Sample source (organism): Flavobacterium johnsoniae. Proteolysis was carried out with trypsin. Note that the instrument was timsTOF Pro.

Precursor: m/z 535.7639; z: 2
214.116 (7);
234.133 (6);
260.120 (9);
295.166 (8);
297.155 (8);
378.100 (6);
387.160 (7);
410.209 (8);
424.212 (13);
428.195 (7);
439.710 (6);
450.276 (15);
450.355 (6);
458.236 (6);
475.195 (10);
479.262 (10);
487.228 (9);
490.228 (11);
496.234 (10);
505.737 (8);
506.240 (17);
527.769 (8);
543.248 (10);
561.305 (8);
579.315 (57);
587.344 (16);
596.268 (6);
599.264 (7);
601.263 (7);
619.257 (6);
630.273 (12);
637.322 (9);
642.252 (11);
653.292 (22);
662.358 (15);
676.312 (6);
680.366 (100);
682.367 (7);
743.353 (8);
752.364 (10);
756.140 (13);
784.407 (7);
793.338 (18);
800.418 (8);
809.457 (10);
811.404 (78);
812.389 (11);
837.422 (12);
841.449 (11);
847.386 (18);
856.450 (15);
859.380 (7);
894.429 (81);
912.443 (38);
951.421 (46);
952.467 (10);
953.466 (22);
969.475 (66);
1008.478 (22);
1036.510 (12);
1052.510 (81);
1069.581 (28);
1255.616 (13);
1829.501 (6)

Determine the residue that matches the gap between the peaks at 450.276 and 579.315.
Peak-to-peak difference 129.039; matches glutamate (E), residue mass 129.043.

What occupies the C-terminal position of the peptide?
That is lysine (K).

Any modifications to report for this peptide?
No modification to report.

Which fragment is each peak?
{"y_4": 450.276, "y_5 +E": 579.315, "y_6 +T": 680.366, "y_7 +M": 811.404, "y_8 +T": 912.443, "y_9 +G": 969.475, "b_3 +TGT": 260.120, "y_5-H2O": 561.305, "y_6-H2O": 662.358, "y_8-H2O": 894.429}

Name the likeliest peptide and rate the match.
  TGTMTEGVFK [0.99]
Likely co-fragmented peptide: KDADAEIIVGGNYDK, charge 3, m/z 536.60; its peaks: y_5 596.268, b_6 630.273, y_6 653.292, y_7 752.364